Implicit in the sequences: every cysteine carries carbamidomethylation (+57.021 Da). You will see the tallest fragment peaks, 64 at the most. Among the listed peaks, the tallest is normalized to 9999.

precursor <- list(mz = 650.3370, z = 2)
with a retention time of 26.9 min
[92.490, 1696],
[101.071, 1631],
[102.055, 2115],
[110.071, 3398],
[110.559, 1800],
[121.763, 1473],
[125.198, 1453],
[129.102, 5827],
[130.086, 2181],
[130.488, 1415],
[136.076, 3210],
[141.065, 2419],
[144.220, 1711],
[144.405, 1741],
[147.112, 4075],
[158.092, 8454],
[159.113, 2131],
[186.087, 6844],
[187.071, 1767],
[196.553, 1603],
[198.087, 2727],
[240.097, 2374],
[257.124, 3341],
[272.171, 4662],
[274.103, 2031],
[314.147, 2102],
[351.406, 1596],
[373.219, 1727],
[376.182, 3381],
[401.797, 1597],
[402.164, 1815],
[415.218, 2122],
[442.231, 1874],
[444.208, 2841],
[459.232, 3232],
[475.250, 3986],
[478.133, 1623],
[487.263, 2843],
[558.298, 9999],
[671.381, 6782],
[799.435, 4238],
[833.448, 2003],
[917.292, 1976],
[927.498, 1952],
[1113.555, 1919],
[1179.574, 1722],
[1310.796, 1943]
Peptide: VSGEQQLANTPR
Probability: 0.99
Alternatives: nothing close
Elemental formula: C53H90N18O20; Calculated mass: 1298.6579 Da; Matched intensity: 39%; Cleavages seen: 8 of 11; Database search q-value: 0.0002; Protein match: O-acyltransferase (DGAT1, A0A2Z4LZ57); Protein's organism: Sparus aurata; Measured neutral mass: 1298.659 Da
Marked peaks: 101.071: imm. Q, 102.055: imm. E, 158.092: y1-17, 159.113: a2, 272.171: y2, 274.103: internal SGE, 373.219: y3, 402.164: internal SGEQ, 487.263: y4, 558.298: y5, 671.381: y6, 799.435: y7, 927.498: y8, 1113.555: y10

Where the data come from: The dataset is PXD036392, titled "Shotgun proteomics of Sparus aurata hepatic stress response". The sample originates from Sparus aurata. The digest was prepared with trypsin. Instrument = Q Exactive.